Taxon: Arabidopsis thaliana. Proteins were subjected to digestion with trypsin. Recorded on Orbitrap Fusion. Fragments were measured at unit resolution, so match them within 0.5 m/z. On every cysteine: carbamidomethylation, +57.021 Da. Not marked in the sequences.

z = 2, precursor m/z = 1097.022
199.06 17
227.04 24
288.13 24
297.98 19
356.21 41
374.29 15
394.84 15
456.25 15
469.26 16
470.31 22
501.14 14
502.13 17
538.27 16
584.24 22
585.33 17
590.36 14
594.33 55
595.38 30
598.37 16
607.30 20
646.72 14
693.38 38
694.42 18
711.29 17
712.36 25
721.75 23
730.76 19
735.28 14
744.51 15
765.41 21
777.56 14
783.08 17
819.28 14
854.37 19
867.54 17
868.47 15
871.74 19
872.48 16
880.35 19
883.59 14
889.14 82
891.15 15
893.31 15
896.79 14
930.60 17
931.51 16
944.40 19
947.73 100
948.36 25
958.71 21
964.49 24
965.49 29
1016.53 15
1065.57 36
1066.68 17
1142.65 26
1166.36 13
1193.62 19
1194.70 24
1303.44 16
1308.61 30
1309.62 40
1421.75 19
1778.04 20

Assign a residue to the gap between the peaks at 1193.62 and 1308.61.
The observed gap, 114.99, agrees with the residue mass of aspartate (D), 115.03.

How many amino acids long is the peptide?
20 residues in total.

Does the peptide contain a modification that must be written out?
No, none.

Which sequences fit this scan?
EWTPEELDQTAEAVGYGAVK, 99%

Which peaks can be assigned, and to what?
374.29 is y4+, 594.33 is y6+ +GY, 693.38 is y7+ +V, 964.49 is y10+ +AEA, 1065.57 is y11+ +T, 1193.62 is y12+ +Q, 1308.61 is y13+ +D, 1421.75 is y14+ +L, 711.29 is y14++, 889.14 is y17++ +PEE, 356.21 is y4-H2O+, 930.60 is y18-H2O++, 288.13 is a2+, 694.42 is y7+ M+1, 1066.68 is y11+ M+1